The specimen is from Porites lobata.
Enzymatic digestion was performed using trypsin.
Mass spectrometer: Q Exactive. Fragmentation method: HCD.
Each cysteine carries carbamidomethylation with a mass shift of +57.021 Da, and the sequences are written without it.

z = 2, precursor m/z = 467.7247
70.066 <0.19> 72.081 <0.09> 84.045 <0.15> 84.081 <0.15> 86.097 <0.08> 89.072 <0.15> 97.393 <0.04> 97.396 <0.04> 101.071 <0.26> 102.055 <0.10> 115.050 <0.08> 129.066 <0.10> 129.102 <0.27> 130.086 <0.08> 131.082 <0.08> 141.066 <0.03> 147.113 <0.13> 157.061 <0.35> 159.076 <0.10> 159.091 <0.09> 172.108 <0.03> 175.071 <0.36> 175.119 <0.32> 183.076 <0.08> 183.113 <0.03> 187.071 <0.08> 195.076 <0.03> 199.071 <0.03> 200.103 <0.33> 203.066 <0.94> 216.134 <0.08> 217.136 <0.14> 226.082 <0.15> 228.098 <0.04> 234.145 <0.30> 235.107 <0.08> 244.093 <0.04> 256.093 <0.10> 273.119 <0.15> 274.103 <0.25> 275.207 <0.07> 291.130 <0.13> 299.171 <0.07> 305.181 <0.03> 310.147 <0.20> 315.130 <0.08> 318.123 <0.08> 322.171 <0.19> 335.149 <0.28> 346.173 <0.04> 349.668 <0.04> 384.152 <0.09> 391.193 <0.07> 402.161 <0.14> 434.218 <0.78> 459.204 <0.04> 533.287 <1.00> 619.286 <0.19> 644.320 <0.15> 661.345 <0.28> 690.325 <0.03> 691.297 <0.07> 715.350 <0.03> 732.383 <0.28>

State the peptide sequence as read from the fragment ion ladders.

At charge 2+, a precursor m/z of 467.7247 gives a neutral mass of 933.435 Da.

From a start of water plus a proton (19.018), the y ions read from the C-terminal end:
y1 175.119: +156.101 = R
y2 335.149: +160.030 = C(+57.02)
y3 434.218: +99.069 = V
y4 533.287: +99.069 = V
y5 661.345: +128.058 = Q
y6 732.383: +71.038 = A
Subtracting the last y ion from MH+: 202.06 = tentatively A + M, or D + S, order unknown

b series, read from the N-terminus, beginning at a proton (1.007):
b2 203.066: +202.059 = tentatively A + M, or D + S, order unknown
b3 274.103: +71.037 = A
b4 402.161: +128.058 = Q

Result: {202.059}AQVVCR, incomplete where a mass is shown.

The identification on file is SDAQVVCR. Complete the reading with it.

202.059: SD, 202.059 by calculation
Its calculated mass is 933.434 Da, and the precursor gives 933.435.

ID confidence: 99%
Fragment assignments:
72.081  imm(V)
84.045  imm(Q-NH3)
101.071  imm(Q)
159.076  internal DA-CO
172.108  internal AQ-CO
175.071  a2
175.119  y1
187.071  internal DA
200.103  internal AQ
203.066  b2
256.093  b3-H2O
274.103  b3
299.171  internal AQV
315.130  internal DAQ
318.123  y2-NH3
335.149  y2
384.152  b4-H2O
402.161  b4
434.218  y3
533.287  y4
644.320  y5-NH3
661.345  y5
715.350  y6-NH3
732.383  y6